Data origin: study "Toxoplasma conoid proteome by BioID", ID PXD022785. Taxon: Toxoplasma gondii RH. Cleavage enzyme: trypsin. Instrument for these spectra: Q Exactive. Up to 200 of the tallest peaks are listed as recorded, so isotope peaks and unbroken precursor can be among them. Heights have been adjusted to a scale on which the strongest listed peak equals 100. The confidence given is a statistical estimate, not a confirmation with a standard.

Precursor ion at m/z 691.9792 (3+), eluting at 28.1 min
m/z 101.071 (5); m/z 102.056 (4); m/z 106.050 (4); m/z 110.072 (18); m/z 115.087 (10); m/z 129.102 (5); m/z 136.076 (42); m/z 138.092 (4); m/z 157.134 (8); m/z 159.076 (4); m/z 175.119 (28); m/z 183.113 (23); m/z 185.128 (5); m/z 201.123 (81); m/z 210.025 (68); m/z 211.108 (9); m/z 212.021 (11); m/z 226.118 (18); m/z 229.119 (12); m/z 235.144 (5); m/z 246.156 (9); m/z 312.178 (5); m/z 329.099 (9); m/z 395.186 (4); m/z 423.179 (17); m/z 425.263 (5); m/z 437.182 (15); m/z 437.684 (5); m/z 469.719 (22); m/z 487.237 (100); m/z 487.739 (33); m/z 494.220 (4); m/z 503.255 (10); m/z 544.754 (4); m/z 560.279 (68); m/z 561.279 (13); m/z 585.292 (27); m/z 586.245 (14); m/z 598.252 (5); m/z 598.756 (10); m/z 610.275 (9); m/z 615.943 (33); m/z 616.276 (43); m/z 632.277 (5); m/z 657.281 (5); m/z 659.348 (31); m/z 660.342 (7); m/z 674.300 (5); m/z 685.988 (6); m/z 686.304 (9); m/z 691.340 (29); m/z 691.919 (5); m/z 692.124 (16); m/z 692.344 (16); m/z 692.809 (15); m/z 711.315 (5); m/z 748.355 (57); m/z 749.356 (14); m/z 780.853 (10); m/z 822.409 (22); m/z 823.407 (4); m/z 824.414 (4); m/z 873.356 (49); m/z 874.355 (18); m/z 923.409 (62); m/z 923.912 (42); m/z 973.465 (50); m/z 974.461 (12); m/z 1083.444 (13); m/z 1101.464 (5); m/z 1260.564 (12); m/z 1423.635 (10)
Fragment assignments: 175.119 = y1+ +R, 312.178 = y2+ +H, 425.263 = y3+ +L, 585.292 = y4+ +C(+57.02), 748.355 = y5+ +Y, 973.465 = y7+ +PQ, 487.237 = y7++, 544.754 = y8++ +D, 1260.564 = y10+ +AT, 1423.635 = y11+ +Y, 780.853 = y12++ +H, 923.409 = y15++ +PGM, 615.943 = y15+++, 229.119 = b2+ +EV, 1101.464 = b10+, 211.108 = b2-H2O+, 1083.444 = b10-H2O+, 102.056 = a1+, 201.123 = a2+, 686.304 = p-NH3+++, 226.118 = internal-PQ, 423.179 = internal-PGMH, 437.182 = internal-YC(+57.02)L, 586.245 = internal-PGMHY, 657.281 = internal-PGMHYA, 101.071 = imm(Q), 110.072 = imm(H), 136.076 = imm(Y), 487.739 = y7++ M+1, 616.276 = y15+++ M+1, 749.356 = y5+ M+1, 923.912 = y15++ M+1, 974.461 = y7+ M+1
Putative IDs:
- EVPGMHYATDPQYC(+57.02)LHR	high, 99%
Mods: carbamidomethylation on C14; Mass error: -1.9 ppm; Bond coverage: 11 of 16; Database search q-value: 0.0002; Precursor neutral mass: 2072.916 Da; Order not shown by the fragments: E1-V2, P3-M5, A8-T9, P11-Q12